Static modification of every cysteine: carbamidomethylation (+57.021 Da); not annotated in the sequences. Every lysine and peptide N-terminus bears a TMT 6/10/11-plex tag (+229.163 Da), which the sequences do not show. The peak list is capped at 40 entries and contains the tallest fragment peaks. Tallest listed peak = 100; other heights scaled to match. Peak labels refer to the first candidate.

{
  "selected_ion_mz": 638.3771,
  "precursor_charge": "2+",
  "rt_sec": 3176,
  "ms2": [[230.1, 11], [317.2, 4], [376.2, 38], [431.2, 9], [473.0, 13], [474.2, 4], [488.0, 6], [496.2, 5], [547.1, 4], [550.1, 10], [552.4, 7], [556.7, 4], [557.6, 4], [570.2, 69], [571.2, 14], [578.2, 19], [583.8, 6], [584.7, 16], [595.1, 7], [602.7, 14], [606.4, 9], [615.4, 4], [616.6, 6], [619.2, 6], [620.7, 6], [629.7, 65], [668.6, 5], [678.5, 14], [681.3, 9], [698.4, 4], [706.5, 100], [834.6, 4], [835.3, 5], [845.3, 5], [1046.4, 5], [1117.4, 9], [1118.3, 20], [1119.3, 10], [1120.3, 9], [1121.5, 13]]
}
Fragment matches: 317.2 b1+, 376.2 y1+, 431.2 b2+, 473.0 y2+, 474.2 y2+ M+1, 550.1 a3+, 552.4 y3-H2O+, 570.2 y3+, 571.2 y3+ M+1, 578.2 b3+, 629.7 p-H2O++, 681.3 y4-NH3+, 698.4 y4+, 706.5 b4+, 845.3 y5+
Likeliest peptide: SNFQPPK
How sure: 99%
Mods: only the fixed ones; Matched intensity: 65%; Bond coverage: 6 of 6; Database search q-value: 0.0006; Observed mass: 1274.740 Da; Stretches of unproven order: none

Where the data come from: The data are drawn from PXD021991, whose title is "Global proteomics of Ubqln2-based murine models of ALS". Species listed for the study: Homo sapiens and Mus musculus. Experimental condition: material: hippocampus; tmt channels: Ubqln2 knockout and wild type littermates mixed; method: TMT10-plex SPS-MS3, Orbitrap Fusion; fraction: 10. Digestion of the proteins employed trypsin. Precursors were fragmented using CID. Fragment tolerance: 0.5 m/z.